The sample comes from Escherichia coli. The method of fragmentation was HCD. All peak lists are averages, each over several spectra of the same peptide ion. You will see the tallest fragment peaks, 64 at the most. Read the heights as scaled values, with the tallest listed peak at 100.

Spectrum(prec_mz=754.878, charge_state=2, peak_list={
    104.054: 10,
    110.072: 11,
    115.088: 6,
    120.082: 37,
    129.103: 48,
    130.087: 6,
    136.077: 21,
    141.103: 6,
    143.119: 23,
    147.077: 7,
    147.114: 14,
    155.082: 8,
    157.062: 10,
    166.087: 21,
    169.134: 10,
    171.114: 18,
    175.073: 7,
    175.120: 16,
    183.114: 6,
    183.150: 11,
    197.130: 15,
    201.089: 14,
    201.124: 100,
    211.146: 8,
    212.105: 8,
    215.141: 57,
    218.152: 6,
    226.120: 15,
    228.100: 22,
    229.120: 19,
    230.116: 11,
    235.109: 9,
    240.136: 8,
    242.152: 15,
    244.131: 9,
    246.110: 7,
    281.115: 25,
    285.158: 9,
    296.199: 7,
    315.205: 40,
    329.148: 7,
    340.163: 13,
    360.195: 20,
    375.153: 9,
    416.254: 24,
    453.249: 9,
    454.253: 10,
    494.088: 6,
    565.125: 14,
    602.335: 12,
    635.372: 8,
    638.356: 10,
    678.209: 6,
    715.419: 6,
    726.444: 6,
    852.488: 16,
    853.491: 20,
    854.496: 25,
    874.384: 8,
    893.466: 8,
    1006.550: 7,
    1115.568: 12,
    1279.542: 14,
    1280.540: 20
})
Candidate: SSAEQLEEKLLDF
Posterior probability: 0.99
Calculated mass: 1507.7406 Da | Explained intensity: 18% | Taxon: Escherichia coli | Residues whose order the peaks leave open: K9-L10
Interpreted peaks:
mz,ion
120.082,imm. F
281.115,y2+
228.100,b3-H2O+
166.087,y1+
1115.568,b10+
157.062,b2-H2O+
375.153,b4+
874.384,b8+
893.466,y7+
147.077,a2+
1006.550,y8+
175.073,b2+
246.110,b3+